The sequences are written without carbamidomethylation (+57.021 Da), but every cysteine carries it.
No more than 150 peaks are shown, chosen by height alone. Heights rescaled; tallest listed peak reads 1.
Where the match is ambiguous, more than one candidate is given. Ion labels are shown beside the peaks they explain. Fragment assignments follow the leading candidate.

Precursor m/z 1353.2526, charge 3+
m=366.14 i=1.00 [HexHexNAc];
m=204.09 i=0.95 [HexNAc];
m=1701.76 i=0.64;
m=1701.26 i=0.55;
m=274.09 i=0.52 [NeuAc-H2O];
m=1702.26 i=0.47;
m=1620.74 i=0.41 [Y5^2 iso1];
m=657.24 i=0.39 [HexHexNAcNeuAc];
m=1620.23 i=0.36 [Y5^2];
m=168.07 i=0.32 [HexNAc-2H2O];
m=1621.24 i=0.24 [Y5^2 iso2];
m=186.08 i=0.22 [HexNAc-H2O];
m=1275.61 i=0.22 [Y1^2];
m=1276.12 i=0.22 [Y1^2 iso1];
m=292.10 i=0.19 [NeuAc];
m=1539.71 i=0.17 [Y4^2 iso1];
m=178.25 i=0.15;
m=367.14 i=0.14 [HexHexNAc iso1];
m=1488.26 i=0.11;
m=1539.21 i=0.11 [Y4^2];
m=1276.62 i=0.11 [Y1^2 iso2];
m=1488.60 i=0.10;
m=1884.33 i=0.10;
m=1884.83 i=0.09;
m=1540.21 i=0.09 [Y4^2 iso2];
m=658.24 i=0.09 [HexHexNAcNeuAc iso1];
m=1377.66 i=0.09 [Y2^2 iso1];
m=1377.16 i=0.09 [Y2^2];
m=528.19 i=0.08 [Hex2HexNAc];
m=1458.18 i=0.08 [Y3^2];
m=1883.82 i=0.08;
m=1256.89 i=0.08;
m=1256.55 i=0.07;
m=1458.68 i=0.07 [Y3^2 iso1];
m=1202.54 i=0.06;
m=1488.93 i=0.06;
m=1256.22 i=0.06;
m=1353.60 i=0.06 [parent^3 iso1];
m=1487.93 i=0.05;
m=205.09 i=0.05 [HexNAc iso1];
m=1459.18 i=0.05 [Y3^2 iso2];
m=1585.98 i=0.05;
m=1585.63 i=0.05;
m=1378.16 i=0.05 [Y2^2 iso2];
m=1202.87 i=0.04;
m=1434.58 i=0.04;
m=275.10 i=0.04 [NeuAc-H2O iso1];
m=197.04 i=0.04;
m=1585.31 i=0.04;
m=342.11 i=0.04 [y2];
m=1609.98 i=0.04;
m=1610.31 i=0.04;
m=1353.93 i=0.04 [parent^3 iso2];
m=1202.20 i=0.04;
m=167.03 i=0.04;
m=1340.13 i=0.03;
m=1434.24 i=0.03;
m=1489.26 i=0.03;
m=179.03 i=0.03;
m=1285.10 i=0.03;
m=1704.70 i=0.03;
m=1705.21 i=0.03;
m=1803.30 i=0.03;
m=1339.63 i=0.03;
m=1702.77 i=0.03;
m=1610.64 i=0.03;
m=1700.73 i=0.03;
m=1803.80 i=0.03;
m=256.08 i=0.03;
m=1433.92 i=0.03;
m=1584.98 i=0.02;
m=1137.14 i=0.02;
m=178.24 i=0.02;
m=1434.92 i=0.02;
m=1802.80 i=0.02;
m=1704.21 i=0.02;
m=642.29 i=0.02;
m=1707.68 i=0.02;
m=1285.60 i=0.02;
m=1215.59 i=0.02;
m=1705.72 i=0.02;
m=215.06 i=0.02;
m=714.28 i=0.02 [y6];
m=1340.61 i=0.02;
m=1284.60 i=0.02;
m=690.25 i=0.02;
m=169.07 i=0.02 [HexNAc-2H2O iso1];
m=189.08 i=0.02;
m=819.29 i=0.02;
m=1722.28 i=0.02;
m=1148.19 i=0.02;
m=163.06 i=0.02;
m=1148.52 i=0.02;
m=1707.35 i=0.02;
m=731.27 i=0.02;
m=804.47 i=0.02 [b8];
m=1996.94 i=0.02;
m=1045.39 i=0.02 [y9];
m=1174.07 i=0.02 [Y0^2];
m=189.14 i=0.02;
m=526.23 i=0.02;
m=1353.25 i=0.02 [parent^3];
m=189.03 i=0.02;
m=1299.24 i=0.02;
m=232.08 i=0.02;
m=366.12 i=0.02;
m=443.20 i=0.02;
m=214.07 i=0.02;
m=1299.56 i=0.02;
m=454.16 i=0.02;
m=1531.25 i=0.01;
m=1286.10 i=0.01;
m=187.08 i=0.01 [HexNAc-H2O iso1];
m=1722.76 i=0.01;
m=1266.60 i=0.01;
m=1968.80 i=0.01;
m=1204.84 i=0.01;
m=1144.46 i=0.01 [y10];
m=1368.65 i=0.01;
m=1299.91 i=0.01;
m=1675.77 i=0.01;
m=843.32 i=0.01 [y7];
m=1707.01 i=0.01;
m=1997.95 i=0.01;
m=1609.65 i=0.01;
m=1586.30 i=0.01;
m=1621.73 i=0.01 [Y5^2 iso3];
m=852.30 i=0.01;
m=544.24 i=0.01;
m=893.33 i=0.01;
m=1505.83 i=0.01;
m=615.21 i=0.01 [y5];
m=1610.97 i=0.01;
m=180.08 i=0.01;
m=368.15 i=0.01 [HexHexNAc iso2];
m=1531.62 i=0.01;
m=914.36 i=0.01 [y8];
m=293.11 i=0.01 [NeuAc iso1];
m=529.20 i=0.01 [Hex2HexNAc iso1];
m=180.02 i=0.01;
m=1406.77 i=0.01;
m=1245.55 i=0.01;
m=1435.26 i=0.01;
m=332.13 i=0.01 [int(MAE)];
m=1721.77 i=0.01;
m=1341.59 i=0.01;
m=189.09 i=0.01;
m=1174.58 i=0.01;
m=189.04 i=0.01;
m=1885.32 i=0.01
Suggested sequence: LAGKPTHVN[Glycan:HexNAc3Hex5NeuAc1]VSVVMAEVDGTCY
Conf.: fairly high, 90%
PTMs: an N-glycan of composition HexNAc3Hex5NeuAc1 on N9
Precursor mass error: +0.9 ppm
Explained intensity: 60%
Bond coverage: 8 of 21
Source protein: Isoform 1 of Immunoglobulin heavy constant alpha 1 (IGHA1, P01876-1)
Protein positions: 332-353
Precursor neutral mass: 4056.736 Da

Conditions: The sample derives from Homo sapiens. The peptides result from digestion with trypsin. MS instrument: Orbitrap Fusion Lumos | fragmentation: HCD.